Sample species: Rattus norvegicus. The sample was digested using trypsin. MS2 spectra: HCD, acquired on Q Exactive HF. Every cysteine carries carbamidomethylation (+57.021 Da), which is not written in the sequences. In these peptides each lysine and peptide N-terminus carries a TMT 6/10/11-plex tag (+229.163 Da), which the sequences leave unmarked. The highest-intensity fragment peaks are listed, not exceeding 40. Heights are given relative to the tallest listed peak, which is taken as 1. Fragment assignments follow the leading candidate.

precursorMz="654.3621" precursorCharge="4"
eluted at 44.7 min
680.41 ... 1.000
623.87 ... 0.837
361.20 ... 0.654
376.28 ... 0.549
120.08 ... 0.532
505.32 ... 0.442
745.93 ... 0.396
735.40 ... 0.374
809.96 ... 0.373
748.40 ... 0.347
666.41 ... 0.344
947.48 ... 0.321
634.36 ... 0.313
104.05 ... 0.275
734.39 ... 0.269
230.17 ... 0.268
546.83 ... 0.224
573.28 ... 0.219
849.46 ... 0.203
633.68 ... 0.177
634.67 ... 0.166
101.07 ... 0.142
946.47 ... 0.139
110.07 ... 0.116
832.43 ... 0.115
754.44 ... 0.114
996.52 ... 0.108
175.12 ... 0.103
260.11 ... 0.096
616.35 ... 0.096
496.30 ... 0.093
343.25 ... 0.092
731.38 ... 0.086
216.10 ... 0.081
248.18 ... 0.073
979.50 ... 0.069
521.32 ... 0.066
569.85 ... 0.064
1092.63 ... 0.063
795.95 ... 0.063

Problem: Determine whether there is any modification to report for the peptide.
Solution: No, there is none to report.

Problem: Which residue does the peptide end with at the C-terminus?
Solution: It is lysine (K).

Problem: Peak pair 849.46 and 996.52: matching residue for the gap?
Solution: The difference is 147.06, which corresponds to phenylalanine (F), residue mass 147.07.

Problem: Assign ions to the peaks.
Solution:
376.28,y1
505.32,y2
634.36,y3
748.40,y4
849.46,y5
996.52,y6
496.30,b4++
1092.63,b5
546.83,b5++
623.87,b7++
680.41,b8++
745.93,b9++
809.96,b10++
616.35,y3-H2O
731.38,y4-NH3
832.43,y5-NH3
979.50,y6-NH3
216.10,TN internal
260.11,MQ internal
101.07,immonium Q
104.05,immonium M
120.08,immonium F
230.17,cleaved tag

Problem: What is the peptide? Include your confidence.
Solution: QKFETPGIMQFTNEEK (99%)

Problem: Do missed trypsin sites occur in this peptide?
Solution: The missed-cleavage count is 1, with no cut after K2.